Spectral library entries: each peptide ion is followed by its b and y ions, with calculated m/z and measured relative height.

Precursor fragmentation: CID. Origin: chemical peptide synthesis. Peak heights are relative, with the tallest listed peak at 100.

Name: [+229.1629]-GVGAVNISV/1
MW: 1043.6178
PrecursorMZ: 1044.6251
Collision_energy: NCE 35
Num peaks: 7
386.260 9 b2
443.282 14 b3
514.319 35 b4
613.387 40 b5
727.430 99 b6
840.514 100 b7
927.546 45 b8

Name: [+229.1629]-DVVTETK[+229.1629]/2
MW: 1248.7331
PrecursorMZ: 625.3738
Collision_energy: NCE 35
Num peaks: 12
345.197 80 b1
376.276 37 y1
444.266 69 b2
477.323 81 y2
543.334 79 b3
606.366 40 y3
644.382 20 b4
707.414 100 y4
773.424 49 b5
806.482 79 y5
874.472 18 b6
905.551 46 y6

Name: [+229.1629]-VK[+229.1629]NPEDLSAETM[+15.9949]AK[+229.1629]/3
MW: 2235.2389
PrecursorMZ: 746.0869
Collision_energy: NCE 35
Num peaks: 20
376.276 14 y1
400.773 9 b3 2+
447.313 23 y2
513.821 18 b5 2+
571.335 100 b6 2+
594.348 14 y3
627.877 41 b7 2+
671.393 45 b8 2+
695.396 27 y4
706.911 27 b9 2+
718.861 59 y11 2+
771.432 36 b10 2+
800.539 9 b3
821.956 18 b11 2+
824.439 14 y5
895.476 23 y6
930.992 14 b13 2+
954.511 5 y13 2+
982.508 14 y7
1095.592 18 y8

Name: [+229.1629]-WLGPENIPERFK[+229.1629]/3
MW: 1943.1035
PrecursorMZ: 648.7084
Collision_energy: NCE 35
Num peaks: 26
340.226 18 y3 2+
376.276 10 y1
404.748 1 y4 2+
416.250 33 b1
453.274 15 y5 2+
509.816 9 y6 2+
523.344 16 y2
529.334 28 b2
566.837 84 y7 2+
586.355 22 b3
679.445 20 y3
708.396 96 y10 2+
711.391 15 b10 2+
764.938 100 y11 2+
784.925 9 b11 2+
808.488 1 y4
812.450 29 b5
905.541 16 y5
926.493 25 b6
1018.625 1 y6
1039.577 16 b7
1132.668 1 y7
1261.710 2 y8
1265.673 5 b9
1358.763 1 y9
1415.784 1 y10

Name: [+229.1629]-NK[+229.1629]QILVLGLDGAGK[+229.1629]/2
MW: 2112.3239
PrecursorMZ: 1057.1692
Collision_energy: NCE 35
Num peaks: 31
376.276 6 y1
433.297 10 y2
504.334 3 y3
561.356 87 y4
634.429 3 b7 2+
662.939 4 b8 2+
676.383 14 y5
701.471 7 b2
719.482 2 b9 2+
776.995 10 b10 2+
789.467 6 y6
805.506 2 b11 2+
829.530 18 b3
841.024 2 b12 2+
846.488 31 y7
869.535 2 b13 2+
885.566 8 y13 2+
942.614 40 b4
959.572 31 y8
1154.766 39 b6
1171.725 17 y10
1267.850 32 b7
1284.809 7 y11
1324.872 8 b8
1412.867 5 y12
1437.956 11 b9
1552.983 100 b10
1610.004 4 b11
1681.041 9 b12
1738.063 5 b13
1770.125 3 y13

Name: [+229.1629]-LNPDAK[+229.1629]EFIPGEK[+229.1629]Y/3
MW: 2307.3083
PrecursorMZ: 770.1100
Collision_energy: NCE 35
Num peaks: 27
343.254 9 b1
411.732 3 y5 2+
457.297 12 b2
539.339 11 y2
549.340 6 b6 2+
554.350 1 b3
613.861 24 b7 2+
668.382 7 y3
669.377 47 b4
687.395 51 b8 2+
725.403 9 y4
740.414 4 b5
743.937 77 b9 2+
784.958 3 y9 2+
792.464 2 b10 2+
820.477 72 y10 2+
820.974 39 b11 2+
822.456 100 y5
877.990 3 y11 2+
885.496 11 b12 2+
926.516 27 y12 2+
935.540 10 y6
983.538 17 y13 2+
1082.608 10 y7
1211.651 4 y8
1373.783 2 b8
1486.867 5 b9

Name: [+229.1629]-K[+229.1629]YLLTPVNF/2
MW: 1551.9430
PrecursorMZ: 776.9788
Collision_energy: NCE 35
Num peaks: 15
280.129 9 y2
476.250 26 y4
488.833 17 b4 2+
539.357 33 b5 2+
577.298 10 y5
587.428 7 b1
637.418 33 b7 2+
690.382 1 y6
694.439 100 b8 2+
750.491 4 b2
863.576 9 b3
966.529 1 y8
976.660 22 b4
1077.707 66 b5
1273.828 6 b7

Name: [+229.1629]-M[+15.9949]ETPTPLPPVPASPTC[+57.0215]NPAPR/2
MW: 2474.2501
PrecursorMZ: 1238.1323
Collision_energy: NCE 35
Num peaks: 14
607.296 9 b3
730.869 5 y14 2+
805.396 14 b5
912.436 9 y8
999.468 9 y9
1015.533 45 b7
1167.557 55 y11
1308.707 23 b10
1363.679 5 y13
1460.731 100 y14
1476.797 5 b12
1670.868 27 y16
1868.969 23 y18
1970.016 5 y19

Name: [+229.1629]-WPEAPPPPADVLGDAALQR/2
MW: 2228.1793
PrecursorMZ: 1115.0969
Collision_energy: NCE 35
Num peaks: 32
416.262 32 y3
471.772 2 y9 2+
513.302 2 b2
529.285 2 y10 2+
558.336 26 y5
613.330 4 y12 2+
642.345 34 b3
661.857 13 y13 2+
673.363 6 y6
710.383 6 y14 2+
713.382 51 b4
730.384 6 y7
758.910 21 y15 2+
794.428 4 y16 2+
810.435 9 b5
843.468 4 y8
858.949 4 y17 2+
907.488 13 b6
942.537 36 y9
1057.564 4 y10
1128.601 2 y11
1225.654 4 y12
1287.657 13 b10
1322.706 15 y13
1386.725 4 b11
1419.759 21 y14
1499.810 6 b12
1516.812 100 y15
1556.831 2 b13
1587.849 17 y16
1671.858 21 b14
1813.944 57 y18

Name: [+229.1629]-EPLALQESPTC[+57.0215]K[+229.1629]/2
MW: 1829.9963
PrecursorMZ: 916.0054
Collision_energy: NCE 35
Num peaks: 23
359.213 54 b1
376.276 13 y1
456.266 8 b2
536.306 14 y2
569.350 28 b3
596.316 1 y8 2+
637.354 6 y3
640.387 57 b4
734.407 98 y4
736.903 38 y11 2+
753.471 45 b5
821.439 100 y5
881.529 35 b6
950.481 46 y6
1010.572 50 b7
1078.540 47 y7
1097.604 37 b8
1191.624 52 y8
1262.661 31 y9
1295.704 4 b10
1375.745 4 y10
1455.735 9 b11
1472.798 91 y11

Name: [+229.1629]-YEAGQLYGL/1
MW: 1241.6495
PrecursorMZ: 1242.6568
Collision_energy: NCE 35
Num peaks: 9
393.234 5 b1
522.276 23 b2
593.313 16 b3
650.335 15 b4
778.393 90 b5
850.430 1 y8
891.477 96 b6
1054.541 100 b7
1111.562 36 b8